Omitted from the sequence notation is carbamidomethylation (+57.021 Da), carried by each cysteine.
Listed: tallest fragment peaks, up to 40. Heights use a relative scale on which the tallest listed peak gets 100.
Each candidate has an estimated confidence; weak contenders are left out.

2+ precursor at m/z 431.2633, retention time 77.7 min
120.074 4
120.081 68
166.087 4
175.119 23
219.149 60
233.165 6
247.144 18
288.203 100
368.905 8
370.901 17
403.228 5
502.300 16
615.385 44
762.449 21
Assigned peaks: {"immonium F": 120.081, "a2": 219.149, "y5": 615.385, "y1": 175.119, "y6": 762.449, "b2": 247.144, "y4": 502.300, "y3": 403.228}
Potential peptides:
1. VFIVLDR (0.98)
Calculated mass: 860.5120 Da
Matched intensity: 65%
Backbone bonds with an ion: 5 of 6
Protein: ADP-ribosyl cyclase/cyclic ADP-ribose hydrolase (AT9943_LOCUS16097, A0A7G2F3X6)
Residues: 307-313

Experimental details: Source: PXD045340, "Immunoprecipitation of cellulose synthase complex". The sample derives from Arabidopsis thaliana. Proteins were proteolysed with trypsin. How were the spectra acquired? On Q Exactive, using HCD.